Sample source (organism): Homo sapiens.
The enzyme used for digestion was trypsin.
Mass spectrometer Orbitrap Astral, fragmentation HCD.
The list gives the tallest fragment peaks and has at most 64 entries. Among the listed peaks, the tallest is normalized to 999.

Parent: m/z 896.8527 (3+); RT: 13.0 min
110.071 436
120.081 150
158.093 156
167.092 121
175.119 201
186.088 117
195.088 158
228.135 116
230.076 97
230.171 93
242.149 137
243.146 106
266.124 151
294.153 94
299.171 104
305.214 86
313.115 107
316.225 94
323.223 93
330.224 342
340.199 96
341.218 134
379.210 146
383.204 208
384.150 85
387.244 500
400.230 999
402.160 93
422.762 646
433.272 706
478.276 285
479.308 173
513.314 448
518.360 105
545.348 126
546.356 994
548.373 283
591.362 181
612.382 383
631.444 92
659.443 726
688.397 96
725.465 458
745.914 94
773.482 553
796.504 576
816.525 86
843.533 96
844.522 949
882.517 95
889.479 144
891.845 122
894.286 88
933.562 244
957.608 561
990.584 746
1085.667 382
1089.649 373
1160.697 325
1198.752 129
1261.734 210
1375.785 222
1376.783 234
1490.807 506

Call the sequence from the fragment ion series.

Taking the precursor at m/z 896.8527 with its charge of 3+, we get a neutral mass of 2687.536 Da.

For the y series, read from the C-terminus and start from water plus a proton (19.018):
y1 175.119: +156.101 = R
y 400.230: +225.111 = a gap that fits P + Q (order open)
y 513.314: +113.084 = L/I
y 612.382: +99.068 = V
y 725.465: +113.083 = L/I
y 796.504: +71.039 = A
y 933.562: +137.058 = H
y 990.584: +57.022 = G
y 1089.649: +99.065 = V
y 1160.697: +71.048 = A
y 1261.734: +101.037 = T
y 1375.785: +114.051 = N
y 1490.807: +115.022 = maybe D
Remaining mass between the last y ion and MH+: 1197.74 = unidentified residues

Beginning at a proton (1.007), read the b ions from the N-terminus:
b1 433.272: +432.265 = Q with the terminal +304.21
b2 546.356: +113.084 = L/I
b3 659.443: +113.087 = L/I
b4 773.482: +114.039 = N
b5 844.522: +71.040 = A
b6 957.608: +113.086 = L/I
b7 1085.667: +128.059 = Q
b8 1198.752: +113.085 = L/I

So far the sequence reads [TMTpro]-QLLNALQL(115.022 Da)NTAVGHALVL(225.111 Da)R, with masses in place of the unread parts. Leu and Ile weigh the same, so both are written L.

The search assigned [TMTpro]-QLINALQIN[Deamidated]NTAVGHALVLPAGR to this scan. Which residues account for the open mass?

115.022 Da is N[Deamidated], whose residues add up to 115.027.
225.111 Da is PAG, whose residues add up to 225.111.
Whole peptide: calculated 2687.541 Da, measured 2687.536.

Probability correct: 85%
Other candidates: [TMTpro]-QLINALQINN[Deamidated]TAVGHALVLPAGR (prob. 15%)
Peak assignments (top candidate):
  175.12 y1
  400.23 y4
  513.31 y5
  612.38 y6
  725.47 y7
  796.50 y8
  933.56 y9
  990.58 y10
  1089.65 y11
  1160.70 y12
  1261.73 y13
  1375.79 y14
  688.40 y14(2+)
  1490.81 y15
  745.91 y15(2+)
  433.27 b1
  546.36 b2
  659.44 b3
  773.48 b4
  844.52 b5
  957.61 b6
  1085.67 b7
  1198.75 b8
  158.09 y1-NH3
  383.20 y4-NH3
  518.36 a2
  631.44 a3
  816.53 a5
  167.09 GH-CO internal
  186.09 NA internal
  195.09 GH internal
  228.14 IN internal
  230.08 N[Deamidated]N internal
  242.15 LQ internal
  266.12 GHA internal
  294.15 VGH internal
  299.17 INA internal
  341.22 LIN internal
  379.21 GHAL internal
  402.16 N[Deamidated]NTA internal
  110.07 Imm-H
  305.21 cleaved tag
  1376.78 y14 13C